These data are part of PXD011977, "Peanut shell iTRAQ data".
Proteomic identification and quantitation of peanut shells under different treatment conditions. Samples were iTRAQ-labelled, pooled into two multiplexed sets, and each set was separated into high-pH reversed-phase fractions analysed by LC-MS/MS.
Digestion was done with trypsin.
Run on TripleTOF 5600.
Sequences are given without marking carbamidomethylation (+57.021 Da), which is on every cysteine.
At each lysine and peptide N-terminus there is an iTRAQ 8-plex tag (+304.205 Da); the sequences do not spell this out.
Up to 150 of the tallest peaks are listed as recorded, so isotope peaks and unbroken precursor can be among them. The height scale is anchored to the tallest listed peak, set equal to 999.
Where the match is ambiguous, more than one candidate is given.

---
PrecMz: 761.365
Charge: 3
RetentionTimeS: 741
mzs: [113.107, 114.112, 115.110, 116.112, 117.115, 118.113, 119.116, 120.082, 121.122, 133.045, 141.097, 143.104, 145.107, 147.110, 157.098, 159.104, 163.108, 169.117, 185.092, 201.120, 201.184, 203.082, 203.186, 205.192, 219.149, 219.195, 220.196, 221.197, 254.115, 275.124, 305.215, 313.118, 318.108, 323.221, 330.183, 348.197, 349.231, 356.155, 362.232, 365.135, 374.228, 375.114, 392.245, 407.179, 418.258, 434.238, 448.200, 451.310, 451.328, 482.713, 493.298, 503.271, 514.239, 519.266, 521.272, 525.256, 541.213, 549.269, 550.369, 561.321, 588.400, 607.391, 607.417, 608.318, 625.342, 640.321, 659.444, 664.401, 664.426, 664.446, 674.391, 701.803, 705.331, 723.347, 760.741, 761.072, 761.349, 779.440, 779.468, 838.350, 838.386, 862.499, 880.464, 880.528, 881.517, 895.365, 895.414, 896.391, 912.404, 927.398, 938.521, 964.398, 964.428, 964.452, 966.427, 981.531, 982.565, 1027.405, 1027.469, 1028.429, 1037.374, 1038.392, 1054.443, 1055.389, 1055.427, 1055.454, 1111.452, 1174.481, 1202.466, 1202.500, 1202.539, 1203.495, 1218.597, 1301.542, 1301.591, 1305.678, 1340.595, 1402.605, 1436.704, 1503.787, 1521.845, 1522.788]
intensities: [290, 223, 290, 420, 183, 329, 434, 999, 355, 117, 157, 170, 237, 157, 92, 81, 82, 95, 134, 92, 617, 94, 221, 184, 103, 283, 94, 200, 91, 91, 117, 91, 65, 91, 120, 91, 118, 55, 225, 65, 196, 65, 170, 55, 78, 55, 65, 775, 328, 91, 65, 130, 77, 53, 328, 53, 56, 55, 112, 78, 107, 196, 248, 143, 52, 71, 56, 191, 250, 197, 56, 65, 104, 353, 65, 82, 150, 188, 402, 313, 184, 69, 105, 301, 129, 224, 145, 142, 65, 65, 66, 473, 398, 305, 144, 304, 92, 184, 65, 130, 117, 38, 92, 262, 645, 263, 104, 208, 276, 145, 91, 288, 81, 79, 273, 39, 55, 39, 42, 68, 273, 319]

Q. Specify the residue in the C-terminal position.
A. Lysine, written K.

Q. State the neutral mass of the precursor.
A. 2281.073 Da, obtained as 3 × (m/z − 1.00728).

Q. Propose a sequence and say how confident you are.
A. SESDDGCFVTTDGGVK
P(correct): 99%

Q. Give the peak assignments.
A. reporter = 113.107, reporter = 114.112, reporter = 115.110, reporter = 116.112, reporter = 117.115, reporter = 118.113, reporter = 119.116, reporter = 121.122, imm C(cam) = 133.045, tag ion = 305.215, SDDG internal = 375.114, b1 = 392.245, y1 = 451.310, a2 = 493.298, b2-18 = 503.271, y3 = 607.417, b3 = 608.318, y4 = 664.426, b4-18 = 705.331, b4 = 723.347, y5 = 779.468, b5 = 838.386, y6-18 = 862.499, b7 = 1055.427, b8 = 1202.500, b9 = 1301.542, b10 = 1402.605

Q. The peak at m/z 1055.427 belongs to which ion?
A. m/z 1055.427, ion b7, the first 7 residues (SESDDGC), charge 1+.

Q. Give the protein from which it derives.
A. Alpha-L-arabinofuranosidase B arabinose-binding domain-containing protein (Ahy_B03g068278, A0A445A9K8), residues 784 to 799 (other genes whose proteins hold it: 1).